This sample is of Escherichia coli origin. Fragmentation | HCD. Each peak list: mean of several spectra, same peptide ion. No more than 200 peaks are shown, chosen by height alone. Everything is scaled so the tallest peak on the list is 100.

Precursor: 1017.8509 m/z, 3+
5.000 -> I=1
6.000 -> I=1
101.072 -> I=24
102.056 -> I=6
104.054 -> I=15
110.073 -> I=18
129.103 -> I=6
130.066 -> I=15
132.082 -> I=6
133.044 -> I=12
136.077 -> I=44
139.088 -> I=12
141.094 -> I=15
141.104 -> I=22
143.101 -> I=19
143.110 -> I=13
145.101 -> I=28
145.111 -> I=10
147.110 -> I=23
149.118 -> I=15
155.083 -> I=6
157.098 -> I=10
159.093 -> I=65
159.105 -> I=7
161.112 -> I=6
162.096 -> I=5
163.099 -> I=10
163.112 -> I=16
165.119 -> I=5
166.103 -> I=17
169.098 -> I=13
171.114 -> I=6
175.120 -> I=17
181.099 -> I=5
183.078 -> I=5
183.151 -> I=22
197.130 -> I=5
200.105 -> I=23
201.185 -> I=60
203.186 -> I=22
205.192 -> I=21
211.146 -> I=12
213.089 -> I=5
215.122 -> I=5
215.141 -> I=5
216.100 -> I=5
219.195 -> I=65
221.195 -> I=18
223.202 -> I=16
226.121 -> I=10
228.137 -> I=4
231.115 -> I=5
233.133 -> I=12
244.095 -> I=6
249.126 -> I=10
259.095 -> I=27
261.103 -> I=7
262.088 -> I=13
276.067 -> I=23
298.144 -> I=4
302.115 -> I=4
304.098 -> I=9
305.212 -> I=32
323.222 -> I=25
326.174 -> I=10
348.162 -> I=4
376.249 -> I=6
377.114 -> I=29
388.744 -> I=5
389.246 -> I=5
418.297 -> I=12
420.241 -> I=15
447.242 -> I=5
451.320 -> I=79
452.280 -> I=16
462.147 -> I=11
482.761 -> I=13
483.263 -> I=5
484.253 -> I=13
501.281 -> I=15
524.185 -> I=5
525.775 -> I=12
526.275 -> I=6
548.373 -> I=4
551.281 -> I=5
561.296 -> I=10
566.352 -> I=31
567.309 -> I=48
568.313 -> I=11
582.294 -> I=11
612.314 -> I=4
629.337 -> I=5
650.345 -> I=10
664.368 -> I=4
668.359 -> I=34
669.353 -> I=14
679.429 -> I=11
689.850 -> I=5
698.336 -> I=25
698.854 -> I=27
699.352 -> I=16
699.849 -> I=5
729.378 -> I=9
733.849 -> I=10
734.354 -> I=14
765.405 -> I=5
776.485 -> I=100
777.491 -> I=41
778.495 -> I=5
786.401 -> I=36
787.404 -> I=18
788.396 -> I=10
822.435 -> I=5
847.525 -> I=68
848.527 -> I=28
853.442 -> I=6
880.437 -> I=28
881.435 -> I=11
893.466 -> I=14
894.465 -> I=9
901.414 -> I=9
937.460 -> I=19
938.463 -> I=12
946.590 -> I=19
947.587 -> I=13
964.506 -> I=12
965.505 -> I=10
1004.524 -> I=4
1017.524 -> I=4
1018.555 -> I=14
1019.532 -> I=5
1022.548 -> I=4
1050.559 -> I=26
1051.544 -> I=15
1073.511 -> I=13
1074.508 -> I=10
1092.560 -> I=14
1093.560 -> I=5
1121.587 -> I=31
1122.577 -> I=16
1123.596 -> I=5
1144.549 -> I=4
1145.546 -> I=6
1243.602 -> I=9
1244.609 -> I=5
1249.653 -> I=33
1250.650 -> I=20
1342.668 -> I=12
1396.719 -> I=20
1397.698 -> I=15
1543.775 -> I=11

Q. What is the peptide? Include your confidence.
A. (itraq8)-FDTPN(deam)GLAQFFTC(cam)DWVAPIDK(itraq8) - 99%

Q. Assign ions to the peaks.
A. 101.072 (imm. Q), 133.044 (imm. C(cam)), 159.093 (imm. W), 305.212 (intact tag), 326.174 (internal-PID), 377.114 (internal-TC(cam)D), 388.744 (y4++), 389.246 (y4++ M+1), 451.320 (y1), 452.280 (b1), 462.147 (internal-C(cam)DW), 524.185 (internal-FTC(cam)D), 566.352 (y2), 567.309 (b2), 568.313 (b2 M+1), 582.294 (internal-PN(deam)GLAQ), 650.345 (b3-H2O), 668.359 (b3), 669.353 (b3 M+1), 679.429 (y3), 765.405 (b4), 776.485 (y4), 777.491 (y4 M+1), 778.495 (y4 M+2), 847.525 (y5), 848.527 (y5 M+1), 880.437 (b5), 881.435 (b5 M+1), 893.466 (y12-NH3++), 937.460 (b6), 938.463 (b6 M+1), 946.590 (y6), 947.587 (y6 M+1), 1022.548 (a7), 1050.559 (b7), 1051.544 (b7 M+1), 1121.587 (b8), 1122.577 (b8 M+1), 1123.596 (b8 M+2), 1249.653 (b9), 1250.650 (b9 M+1), 1396.719 (b10), 1543.775 (b11)

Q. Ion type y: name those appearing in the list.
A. y1, y2, y3, y4, y5 and y6.

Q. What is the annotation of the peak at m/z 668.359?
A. m/z 668.359 = b3; the first 3 residues (FDT), charge 1+.

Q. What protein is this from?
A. Formate dehydrogenase H (fdhF, P07658), residues 548 to 568.

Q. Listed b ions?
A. b1, b2, b3, b4, b5, b6, b7, b8, b9, b10 and b11.